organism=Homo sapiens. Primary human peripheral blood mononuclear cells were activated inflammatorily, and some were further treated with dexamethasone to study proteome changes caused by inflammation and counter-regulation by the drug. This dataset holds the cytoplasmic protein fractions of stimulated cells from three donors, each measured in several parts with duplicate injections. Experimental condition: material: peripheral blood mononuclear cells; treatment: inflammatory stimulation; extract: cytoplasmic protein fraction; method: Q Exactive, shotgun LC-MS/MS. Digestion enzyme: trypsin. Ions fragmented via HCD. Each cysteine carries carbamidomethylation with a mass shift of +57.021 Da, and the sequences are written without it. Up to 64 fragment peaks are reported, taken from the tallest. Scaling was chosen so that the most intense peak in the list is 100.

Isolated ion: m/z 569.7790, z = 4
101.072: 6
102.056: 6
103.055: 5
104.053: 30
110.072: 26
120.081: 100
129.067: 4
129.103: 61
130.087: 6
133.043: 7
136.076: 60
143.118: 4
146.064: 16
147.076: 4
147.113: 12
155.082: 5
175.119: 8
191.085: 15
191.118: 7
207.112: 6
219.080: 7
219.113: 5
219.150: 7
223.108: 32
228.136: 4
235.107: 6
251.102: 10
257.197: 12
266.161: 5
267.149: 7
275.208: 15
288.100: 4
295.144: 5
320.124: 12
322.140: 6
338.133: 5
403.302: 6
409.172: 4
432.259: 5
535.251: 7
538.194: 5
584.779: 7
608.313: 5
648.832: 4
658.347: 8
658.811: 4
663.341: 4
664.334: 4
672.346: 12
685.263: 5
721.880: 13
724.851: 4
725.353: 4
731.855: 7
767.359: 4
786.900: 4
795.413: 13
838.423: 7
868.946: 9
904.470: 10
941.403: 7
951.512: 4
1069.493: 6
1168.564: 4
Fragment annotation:
y1 +K	147.113
y2 +K	275.208
y3 +K	403.302
y9^2	608.313
y10^2 +Q	672.346
y11^2 +V	721.880
y12^2 +F	795.413
y13^2 +F	868.946
y14^2 +A	904.470
b2 +MS	219.080
y1-H2O	129.103
y1-NH3	130.087
y2-H2O	257.197
y10-H2O^2	663.341
y12-NH3^2	786.900
b3-H2O	288.100
a2	191.085
int(AF-CO)	191.118
int(YA-CO)	207.112
int(AF)	219.113
int(SY-CO)	223.108
int(VQ)	228.136
int(YA)	235.107
int(SY)	251.102
int(HK)	266.161
int(FF-CO)	267.149
int(FF)	295.144
int(SSY-H2O)	320.124
int(SYA)	322.140
int(SSY)	338.133
int(SSYA)	409.172
imm. Q	101.072
imm. E	102.056
imm. M	104.053
imm. H	110.072
imm. F	120.081
imm. C(cam)	133.043
imm. Y	136.076
Putative IDs:
- MSSYAFFVQTCREEHKKK | 99%
Mods: only the fixed ones | Elemental formula: C100H154N28O29S2 | Calculated mass: 2275.0878 Da | Precursor error: -0.4 ppm | Share of listed intensity explained: 79% | Observed mass: 2275.087 Da | Residues the ladder does not order: M1-S2, S3-Y4, T10-H15